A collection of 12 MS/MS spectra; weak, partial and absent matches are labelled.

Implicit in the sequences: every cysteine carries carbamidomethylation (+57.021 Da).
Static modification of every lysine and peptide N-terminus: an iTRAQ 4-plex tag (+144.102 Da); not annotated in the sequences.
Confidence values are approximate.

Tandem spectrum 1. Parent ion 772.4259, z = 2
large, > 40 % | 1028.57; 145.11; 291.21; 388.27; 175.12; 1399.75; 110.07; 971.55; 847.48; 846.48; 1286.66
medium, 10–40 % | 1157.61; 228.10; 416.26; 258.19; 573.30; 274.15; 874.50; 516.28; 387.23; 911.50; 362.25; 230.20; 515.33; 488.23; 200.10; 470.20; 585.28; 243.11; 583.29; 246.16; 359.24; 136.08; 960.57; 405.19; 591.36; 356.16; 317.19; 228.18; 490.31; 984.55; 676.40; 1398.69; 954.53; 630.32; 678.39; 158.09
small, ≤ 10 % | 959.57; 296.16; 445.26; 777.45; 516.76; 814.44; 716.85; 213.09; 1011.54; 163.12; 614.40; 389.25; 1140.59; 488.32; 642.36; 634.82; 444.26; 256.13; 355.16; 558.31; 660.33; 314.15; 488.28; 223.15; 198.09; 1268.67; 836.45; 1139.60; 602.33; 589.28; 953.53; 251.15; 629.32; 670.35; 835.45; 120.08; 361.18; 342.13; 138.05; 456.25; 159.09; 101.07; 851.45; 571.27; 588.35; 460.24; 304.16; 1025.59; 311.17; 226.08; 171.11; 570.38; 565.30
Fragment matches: y_1 +R 175.12, y_3 +LT 389.25, y_4 +V 488.32, y_6 +ST 676.40, y_7 +T 777.45, y_8 +P 874.50, y_9 +P 971.55, y_10 +G 1028.57, y_11 +E 1157.61, y_12 +E 1286.66, b_1 +L 258.19, b_2 +E 387.23, b_3 +E 516.28, b_4 +G 573.30, b_5 +P 670.35, y_1-17 158.09, y_9-18 953.53, y_9-17 954.53, y_10-17 1011.54, y_11-18 1139.60, y_11-17 1140.59, y_12-18^2 634.82, a_1 230.20, a_2 359.24, a_3 488.28, a_5 642.36, int. PPT 296.16, tag ion 145.11
Call: LEEGPPTSTVLTR (0.99)
Intensity explained: 38%
Protein's organism: Mus musculus

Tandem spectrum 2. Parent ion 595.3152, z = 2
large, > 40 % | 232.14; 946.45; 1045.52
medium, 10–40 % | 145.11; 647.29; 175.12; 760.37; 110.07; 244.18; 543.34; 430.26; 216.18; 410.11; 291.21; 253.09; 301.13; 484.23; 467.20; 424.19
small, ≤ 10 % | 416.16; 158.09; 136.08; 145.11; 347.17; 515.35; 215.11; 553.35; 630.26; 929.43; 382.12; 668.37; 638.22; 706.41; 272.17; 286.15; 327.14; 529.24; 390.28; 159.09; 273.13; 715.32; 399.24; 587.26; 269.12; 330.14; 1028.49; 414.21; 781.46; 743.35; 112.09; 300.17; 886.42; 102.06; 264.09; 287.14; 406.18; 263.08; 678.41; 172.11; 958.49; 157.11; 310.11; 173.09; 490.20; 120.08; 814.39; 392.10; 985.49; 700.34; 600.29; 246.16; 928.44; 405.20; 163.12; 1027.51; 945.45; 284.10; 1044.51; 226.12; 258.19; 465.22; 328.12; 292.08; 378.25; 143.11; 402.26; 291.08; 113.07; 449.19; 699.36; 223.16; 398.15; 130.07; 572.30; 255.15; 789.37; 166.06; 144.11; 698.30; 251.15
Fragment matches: y_1 +R 175.12, y_2 +G 232.14, y_3 +D 347.17, y_4 +H 484.23, y_5 +Y 647.29, y_6 +L 760.37, y_7 +W 946.45, b_1 +V 244.18, b_2 +W 430.26, b_3 +L 543.34, b_4 +Y 706.41, b_6 +HD 958.49, y_1-18 157.11, y_1-17 158.09, y_2-17 215.11, y_3-17 330.14, y_4-17 467.20, y_5-17 630.26, y_6-17 743.35, y_7-18 928.44, y_7-17 929.43, y_7-17^2 465.22, a_1 216.18, a_2 402.26, a_3 515.35, a_4 678.41, int. HD 253.09, int. WL-28 272.17, int. YH-28 273.13, int. WL 300.17, int. YH 301.13, int. HDG 310.11, int. LYH 414.21, int. YHD 416.16, int. LYHD 529.24, int. WLYH 600.29, immonium H 110.07, immonium R-17 112.09, immonium Y 136.08, immonium W 159.09, tag ion 145.11
Call: VWLYHDGR (0.99)
Intensity explained: 70%
Protein's organism: Mus musculus

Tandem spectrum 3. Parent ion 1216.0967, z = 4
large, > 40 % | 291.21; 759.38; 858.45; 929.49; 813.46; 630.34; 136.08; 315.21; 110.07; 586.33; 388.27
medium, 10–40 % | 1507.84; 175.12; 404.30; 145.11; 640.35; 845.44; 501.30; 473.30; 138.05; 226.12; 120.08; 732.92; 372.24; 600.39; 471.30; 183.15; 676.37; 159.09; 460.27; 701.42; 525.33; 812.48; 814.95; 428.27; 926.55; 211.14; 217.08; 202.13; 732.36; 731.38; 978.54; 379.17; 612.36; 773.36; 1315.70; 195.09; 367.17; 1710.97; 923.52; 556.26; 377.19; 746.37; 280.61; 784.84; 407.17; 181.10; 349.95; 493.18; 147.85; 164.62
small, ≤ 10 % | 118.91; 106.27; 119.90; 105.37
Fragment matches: y_1 +K 291.21, y_2 +I 404.30, y_5 +FNF 812.48, y_9 1315.70, b_1 +G 202.13, b_2 +L 315.21, b_3 +W 501.30, b_4 +E 630.34, b_5 +E 759.38, b_6 +V 858.45, b_7 +A 929.49, y_6-17 923.52, a_3 473.30, int. LP-28 183.15, int. GH 195.09, int. LP 211.14, int. DT 217.08, int. THQ 367.17, int. PDGH 407.17, int. PLSEE 556.26, immonium H 110.07, immonium F 120.08, immonium Y 136.08, immonium W 159.09, tag ion 145.11
Call: GLWEEVAPTLPDGHFDGILYDTYPLSEEAWHTHQFNFIK (0.90)
Intensity explained: 52%
Protein's organism: Mus musculus

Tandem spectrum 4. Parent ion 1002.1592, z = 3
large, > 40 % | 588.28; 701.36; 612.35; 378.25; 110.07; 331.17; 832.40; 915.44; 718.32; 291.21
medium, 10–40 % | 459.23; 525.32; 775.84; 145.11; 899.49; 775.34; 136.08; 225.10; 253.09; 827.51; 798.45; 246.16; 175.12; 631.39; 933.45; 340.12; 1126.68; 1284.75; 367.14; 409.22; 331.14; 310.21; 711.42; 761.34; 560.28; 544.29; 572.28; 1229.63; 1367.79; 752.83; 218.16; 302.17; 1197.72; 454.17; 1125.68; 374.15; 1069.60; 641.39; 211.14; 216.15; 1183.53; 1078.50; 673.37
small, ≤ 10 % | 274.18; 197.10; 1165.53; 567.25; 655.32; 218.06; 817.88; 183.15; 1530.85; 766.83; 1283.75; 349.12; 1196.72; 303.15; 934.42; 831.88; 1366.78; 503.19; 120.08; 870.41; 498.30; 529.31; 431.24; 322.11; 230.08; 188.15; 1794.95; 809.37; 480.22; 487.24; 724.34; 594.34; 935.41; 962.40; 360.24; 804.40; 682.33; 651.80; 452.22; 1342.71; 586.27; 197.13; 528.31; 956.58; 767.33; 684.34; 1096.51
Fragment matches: y_1 +K 291.21, y_2 +S 378.25, y_3 +F 525.32, y_4 +S 612.35, y_5 +V 711.42, y_6 +S 798.45, y_7 +T 899.49, y_9 +GI 1069.60, y_10 +C 1229.63, y_11 +I 1342.71, b_1 +A 216.15, b_2 +D 331.17, b_3 +Q 459.23, b_4 +E 588.28, b_5 +L 701.36, b_6 +M 832.40, b_7 +T 933.45, b_8 +Y 1096.51, b_9 +S 1183.53, b_11^2 +HD 718.32, b_12^2 +N 775.34, b_13^2 +I 831.88, y_2-18 360.24, y_4-18 594.34, b_5-17 684.34, b_7-18 915.44, b_8-18 1078.50, b_9-18 1165.53, b_10-18^2 651.80, b_12-17^2 766.83, a_1 188.15, a_3 431.24, a_4 560.28, a_6 804.40, int. SH-28 197.10, int. CG 218.06, int. SH 225.10, int. DN 230.08, int. HD 253.09, int. SHD-18 322.11, int. ICG 331.14, int. SHD 340.12, int. HDN 367.14, int. SHDN 454.17, int. HDNI 480.22, int. YSHD 503.19, immonium H 110.07, immonium F 120.08, immonium Y 136.08, tag ion 145.11, b_12^2+i 775.84
Call: ADQELMTYSHDNIICGITSVSFSK (0.99)
Intensity explained: 69%
Protein's organism: Mus musculus

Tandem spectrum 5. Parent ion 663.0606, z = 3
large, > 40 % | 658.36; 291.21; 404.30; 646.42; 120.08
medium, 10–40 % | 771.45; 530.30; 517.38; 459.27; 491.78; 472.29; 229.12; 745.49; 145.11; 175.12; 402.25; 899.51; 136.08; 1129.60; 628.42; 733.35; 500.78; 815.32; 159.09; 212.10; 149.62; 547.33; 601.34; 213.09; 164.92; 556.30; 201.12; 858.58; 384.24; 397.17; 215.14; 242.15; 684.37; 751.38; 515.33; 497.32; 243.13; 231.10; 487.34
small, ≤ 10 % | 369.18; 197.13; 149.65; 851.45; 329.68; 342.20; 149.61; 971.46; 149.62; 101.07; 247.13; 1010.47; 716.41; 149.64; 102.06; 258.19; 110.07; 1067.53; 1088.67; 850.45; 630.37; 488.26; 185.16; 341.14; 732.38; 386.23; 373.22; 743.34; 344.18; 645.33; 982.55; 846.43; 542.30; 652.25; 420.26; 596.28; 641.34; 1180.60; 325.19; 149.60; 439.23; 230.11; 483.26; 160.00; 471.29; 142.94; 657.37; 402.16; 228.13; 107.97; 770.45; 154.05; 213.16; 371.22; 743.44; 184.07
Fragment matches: y_1 +K 291.21, y_2 +L 404.30, y_3 +I 517.38, y_4 +E 646.42, y_5 +V 745.49, y_6 +L 858.58, y_8 +TE 1088.67, b_1 +I 258.19, b_3 +SN 459.27, b_4 +A 530.30, b_5 +Q 658.36, b_6 +L 771.45, b_7 +Q 899.51, b_9 +TE 1129.60, y_4-18 628.42, b_5-17 641.34, b_8-18 982.55, a_5 630.37, int. ELV 342.20, int. TEL 344.18, immonium Q 101.07, immonium E 102.06, tag ion 145.11
Call: ISNAQLQTELVEILK (0.99)
Intensity explained: 44%
Protein's organism: Mus musculus

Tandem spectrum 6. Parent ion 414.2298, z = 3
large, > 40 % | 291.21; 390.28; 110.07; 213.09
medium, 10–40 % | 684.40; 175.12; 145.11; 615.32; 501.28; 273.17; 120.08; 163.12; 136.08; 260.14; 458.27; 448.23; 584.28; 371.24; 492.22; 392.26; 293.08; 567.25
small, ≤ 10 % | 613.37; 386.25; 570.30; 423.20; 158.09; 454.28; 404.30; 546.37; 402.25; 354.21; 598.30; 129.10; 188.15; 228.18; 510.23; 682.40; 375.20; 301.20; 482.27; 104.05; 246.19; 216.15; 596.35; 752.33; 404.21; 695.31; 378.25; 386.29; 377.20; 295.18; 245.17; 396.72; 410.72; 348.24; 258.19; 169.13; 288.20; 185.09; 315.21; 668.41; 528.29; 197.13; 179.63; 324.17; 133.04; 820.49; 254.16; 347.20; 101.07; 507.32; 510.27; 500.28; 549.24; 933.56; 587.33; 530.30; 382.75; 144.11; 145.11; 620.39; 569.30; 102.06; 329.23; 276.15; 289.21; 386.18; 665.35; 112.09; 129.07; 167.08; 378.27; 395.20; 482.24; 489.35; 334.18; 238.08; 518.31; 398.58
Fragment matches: y_1 +K 291.21, y_2 +V 390.28, y_3 +V 489.35, y_4 +G 546.37, b_1 +D 260.14, b_2 +Y 423.20, b_3 +S 510.23, b_4 +G 567.25, b_5 +Q 695.31, b_6 +G 752.33, y_8-18^2 482.27, b_3-18 492.22, b_4-18 549.24, a_2 395.20, a_3 482.24, immonium Q 101.07, immonium Y 136.08, tag ion 145.11
Call: DYSGQGVVK (0.99)
Intensity explained: 30%
Protein's organism: Mus musculus

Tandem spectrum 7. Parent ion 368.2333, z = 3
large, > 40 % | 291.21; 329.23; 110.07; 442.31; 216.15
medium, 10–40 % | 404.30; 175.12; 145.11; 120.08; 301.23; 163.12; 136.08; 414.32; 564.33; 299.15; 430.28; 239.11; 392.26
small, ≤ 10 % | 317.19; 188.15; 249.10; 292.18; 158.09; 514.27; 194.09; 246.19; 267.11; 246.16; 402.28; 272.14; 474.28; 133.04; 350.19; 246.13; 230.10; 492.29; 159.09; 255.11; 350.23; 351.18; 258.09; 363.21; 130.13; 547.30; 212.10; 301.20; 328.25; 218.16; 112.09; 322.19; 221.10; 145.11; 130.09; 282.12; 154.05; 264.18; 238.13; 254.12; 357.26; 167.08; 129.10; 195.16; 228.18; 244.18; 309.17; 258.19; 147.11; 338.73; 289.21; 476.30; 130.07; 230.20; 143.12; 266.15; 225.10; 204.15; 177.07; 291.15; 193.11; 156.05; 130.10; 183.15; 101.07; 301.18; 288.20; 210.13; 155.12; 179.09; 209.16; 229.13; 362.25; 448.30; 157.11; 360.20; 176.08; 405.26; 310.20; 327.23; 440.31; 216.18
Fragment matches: y_1 +K 291.21, y_2 +I 404.30, y_3 +C 564.33, b_1 +A 216.15, b_2 +I 329.23, b_3 +L 442.31, y_3-17 547.30, a_1 188.15, a_2 301.23, a_3 414.32, immonium C(cam) 133.04, tag ion 145.11
Call: AILPCIK (0.45); else AIIPCIK (0.45)

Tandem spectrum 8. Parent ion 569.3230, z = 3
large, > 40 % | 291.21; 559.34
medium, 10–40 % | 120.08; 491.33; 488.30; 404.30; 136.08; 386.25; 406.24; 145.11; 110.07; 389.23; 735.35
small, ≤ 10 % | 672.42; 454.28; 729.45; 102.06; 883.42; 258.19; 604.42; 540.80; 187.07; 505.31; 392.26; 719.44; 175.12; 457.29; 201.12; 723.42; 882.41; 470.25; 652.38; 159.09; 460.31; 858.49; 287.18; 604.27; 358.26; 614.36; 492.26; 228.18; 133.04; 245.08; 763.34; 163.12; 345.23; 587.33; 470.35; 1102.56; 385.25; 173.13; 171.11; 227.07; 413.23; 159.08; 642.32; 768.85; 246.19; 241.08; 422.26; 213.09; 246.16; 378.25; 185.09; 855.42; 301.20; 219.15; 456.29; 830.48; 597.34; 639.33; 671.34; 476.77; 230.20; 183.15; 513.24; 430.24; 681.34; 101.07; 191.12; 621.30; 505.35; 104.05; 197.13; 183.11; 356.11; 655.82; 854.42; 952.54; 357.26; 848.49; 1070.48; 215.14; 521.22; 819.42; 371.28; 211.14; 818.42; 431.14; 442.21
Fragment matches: y_1 +K 291.21, y_2 +I 404.30, y_3 +S 491.33, y_4 +L 604.42, y_5 +D 719.44, y_6 +E 848.49, b_1 +I 258.19, b_2 +M 389.23, b_3 +V 488.30, b_4 +A 559.34, b_5 +L 672.42, b_6 +G 729.45, b_7 +E 858.49, b_9 +ED 1102.56, y_6-18 830.48, a_1 230.20, a_3 460.31, int. GE-28 159.08, int. VA 171.11, int. LS-28 173.13, int. LS-18 183.11, int. GE 187.07, int. LS 201.12, int. ED-18 227.07, int. ED 245.08, int. GEED 431.14, immonium E 102.06, immonium M 104.05, tag ion 145.11
Call: IMVALGEEDLSIK (0.99)
Intensity explained: 51%
Protein's organism: Mus musculus

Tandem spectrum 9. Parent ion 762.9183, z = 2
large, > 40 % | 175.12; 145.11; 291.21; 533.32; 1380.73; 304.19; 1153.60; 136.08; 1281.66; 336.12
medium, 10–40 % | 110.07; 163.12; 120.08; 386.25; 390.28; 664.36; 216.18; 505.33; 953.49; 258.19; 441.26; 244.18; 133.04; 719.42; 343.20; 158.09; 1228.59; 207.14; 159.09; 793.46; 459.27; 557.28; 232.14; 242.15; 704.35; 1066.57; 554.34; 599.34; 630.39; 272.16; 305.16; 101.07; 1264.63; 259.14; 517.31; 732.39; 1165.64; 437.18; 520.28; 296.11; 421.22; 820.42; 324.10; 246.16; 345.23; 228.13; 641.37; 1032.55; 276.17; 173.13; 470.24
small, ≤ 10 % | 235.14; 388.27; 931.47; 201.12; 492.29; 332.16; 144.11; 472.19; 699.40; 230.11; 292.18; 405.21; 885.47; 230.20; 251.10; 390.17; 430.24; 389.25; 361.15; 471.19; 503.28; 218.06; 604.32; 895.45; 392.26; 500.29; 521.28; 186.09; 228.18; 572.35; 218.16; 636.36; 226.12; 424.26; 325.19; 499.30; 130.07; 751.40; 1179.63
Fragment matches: y_1 +R 175.12, y_2 +T 276.17, y_3 +L 389.25, y_4 +Q 517.31, y_5 +L 630.39, y_6 +Y 793.46, y_7 +C 953.49, y_8 +L 1066.57, y_9 +S 1153.60, y_10 +Q 1281.66, b_1 +V 244.18, b_3 +QS 459.27, b_4 +L 572.35, b_5 +C 732.39, b_6 +Y 895.45, y_1-17 158.09, y_2-17 259.14, y_4-18 499.30, y_4-17 500.29, y_10-17 1264.63, b_3-18 441.26, b_4-18 554.34, a_1 216.18, int. QLT-18 325.19, int. QLT 343.20, int. SLC 361.15, int. YLQ 405.21, int. LCY 437.18, immonium Q 101.07, immonium C(cam) 133.04, immonium Y 136.08, tag ion 145.11
Call: VQSLCYLQLTR (0.99)
Intensity explained: 39%
Protein's organism: Mus musculus

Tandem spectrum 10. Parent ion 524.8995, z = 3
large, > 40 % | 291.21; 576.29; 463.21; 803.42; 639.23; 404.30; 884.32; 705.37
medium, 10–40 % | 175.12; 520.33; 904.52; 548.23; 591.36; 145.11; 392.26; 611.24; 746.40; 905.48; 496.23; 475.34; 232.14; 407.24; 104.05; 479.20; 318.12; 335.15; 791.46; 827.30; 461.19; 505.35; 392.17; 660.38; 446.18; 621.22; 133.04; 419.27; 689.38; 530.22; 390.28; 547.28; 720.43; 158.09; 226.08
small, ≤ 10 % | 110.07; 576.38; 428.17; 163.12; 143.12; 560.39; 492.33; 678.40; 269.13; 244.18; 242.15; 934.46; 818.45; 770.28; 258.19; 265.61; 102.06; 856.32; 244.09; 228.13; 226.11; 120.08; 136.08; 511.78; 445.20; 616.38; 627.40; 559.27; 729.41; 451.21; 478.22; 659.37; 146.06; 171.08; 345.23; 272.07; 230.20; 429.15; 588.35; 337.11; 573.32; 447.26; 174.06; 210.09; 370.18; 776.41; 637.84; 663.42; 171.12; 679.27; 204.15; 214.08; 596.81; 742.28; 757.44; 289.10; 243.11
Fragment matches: y_1 +R 175.12, y_2 +C 335.15, y_3 +Q 463.21, y_4 +I 576.29, y_5 +I 689.38, y_6 +G 746.40, y_7 +G 803.42, y_8 +M 934.46, b_1 +S 232.14, b_2 +C 392.17, b_3 +S 479.20, b_4 +C 639.23, b_5 +M 770.28, b_6 +G 827.30, b_7 +G 884.32, y_1-17 158.09, y_2-17 318.12, y_3-18 445.20, y_3-17 446.18, y_4-17 559.27, b_3-18 461.19, b_4-18 621.22, a_1 204.15, a_3 451.21, a_4 611.24, a_5 742.28, a_7 856.32, int. GGI 228.13, immonium M 104.05, immonium C(cam) 133.04, tag ion 145.11
Call: SCSCMGGIIQCR (0.99)
Intensity explained: 45%
Protein's organism: Mus musculus

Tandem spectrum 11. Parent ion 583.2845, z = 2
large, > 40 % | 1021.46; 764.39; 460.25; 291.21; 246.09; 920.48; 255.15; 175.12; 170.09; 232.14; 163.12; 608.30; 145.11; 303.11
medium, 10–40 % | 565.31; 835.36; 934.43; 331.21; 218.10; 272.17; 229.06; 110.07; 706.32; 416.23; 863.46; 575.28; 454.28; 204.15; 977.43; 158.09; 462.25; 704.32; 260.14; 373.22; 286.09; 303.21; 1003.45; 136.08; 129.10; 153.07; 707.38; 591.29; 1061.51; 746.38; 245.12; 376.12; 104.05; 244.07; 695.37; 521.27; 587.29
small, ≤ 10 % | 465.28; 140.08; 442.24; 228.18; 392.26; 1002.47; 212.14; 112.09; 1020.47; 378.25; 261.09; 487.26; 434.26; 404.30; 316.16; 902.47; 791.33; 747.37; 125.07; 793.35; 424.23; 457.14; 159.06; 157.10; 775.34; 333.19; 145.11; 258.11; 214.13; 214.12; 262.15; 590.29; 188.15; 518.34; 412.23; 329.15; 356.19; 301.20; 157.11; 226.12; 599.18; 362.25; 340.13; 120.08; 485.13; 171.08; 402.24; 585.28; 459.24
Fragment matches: y_1 +R 175.12, y_2 +P 272.17, y_3 +T 373.22, y_4 +S 460.25, y_5 +D 575.28, y_6 +E 704.32, y_7 +M 835.36, y_8 +V 934.43, b_1 +S 232.14, b_2 +V 331.21, b_3 +M 462.25, b_4 +E 591.29, b_5 +D 706.32, b_6 +S 793.35, y_1-18 157.11, y_1-17 158.09, y_2-17 255.15, y_3-17 356.19, y_4-18 442.24, b_6-18 775.34, a_1 204.15, a_2 303.21, a_3 434.26, int. MED 376.12, immonium M 104.05, immonium R-17 112.09, tag ion 145.11
Call: SVMEDSTPR (0.99)
Intensity explained: 34%
Protein's organism: Mus musculus

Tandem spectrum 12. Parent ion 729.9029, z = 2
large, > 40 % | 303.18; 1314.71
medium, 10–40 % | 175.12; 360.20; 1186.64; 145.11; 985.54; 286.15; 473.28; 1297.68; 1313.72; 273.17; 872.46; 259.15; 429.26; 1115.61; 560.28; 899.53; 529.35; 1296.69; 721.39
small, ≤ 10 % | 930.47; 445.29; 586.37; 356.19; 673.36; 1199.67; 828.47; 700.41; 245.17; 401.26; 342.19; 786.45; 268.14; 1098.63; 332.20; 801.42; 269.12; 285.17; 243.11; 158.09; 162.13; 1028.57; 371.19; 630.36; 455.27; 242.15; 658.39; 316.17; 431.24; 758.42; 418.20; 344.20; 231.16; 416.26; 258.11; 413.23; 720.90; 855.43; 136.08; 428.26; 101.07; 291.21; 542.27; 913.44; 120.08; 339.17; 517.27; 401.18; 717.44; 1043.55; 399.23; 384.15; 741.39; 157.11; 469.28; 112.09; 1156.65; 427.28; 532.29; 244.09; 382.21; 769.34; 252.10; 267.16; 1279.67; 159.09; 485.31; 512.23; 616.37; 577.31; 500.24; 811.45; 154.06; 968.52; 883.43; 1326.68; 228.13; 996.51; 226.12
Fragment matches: y_1 +R 175.12, y_2 +Q 303.18, y_3 +L 416.26, y_4 +L 529.35, y_5 +E 658.39, y_6 +Q 786.45, y_7 +L 899.53, y_8 +E 1028.57, y_9 +S 1115.61, y_10 +A 1186.64, b_1 +Q 273.17, b_2 +A 344.20, b_3 +S 431.24, b_4 +E 560.28, b_5 +L 673.36, b_6 +Q 801.42, b_7 +E 930.47, b_8 +L 1043.55, y_1-18 157.11, y_1-17 158.09, y_2-18 285.17, y_2-17 286.15, y_3-17 399.23, b_3-18 413.23, b_4-18 542.27, b_7-17 913.44, a_1 245.17, a_4 532.29, prec-18^2 720.90, prec-17^2 721.39, int. LQ 242.15, int. QE 258.11, int. ELQ 371.19, immonium Q 101.07, immonium R-17 112.09, tag ion 145.11
Call: QASELQELLQR (0.99)
Intensity explained: 49%
Protein's organism: Mus musculus

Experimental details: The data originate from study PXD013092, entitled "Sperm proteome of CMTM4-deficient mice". The sample was prepared from Mus musculus. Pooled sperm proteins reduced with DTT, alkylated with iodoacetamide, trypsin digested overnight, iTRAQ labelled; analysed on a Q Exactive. Conditions of this sample: material: sperm; itraq mix: Cmtm4 knockout and wild type. The proteins were cleaved with trypsin. The experiment used Q Exactive as its mass spectrometer.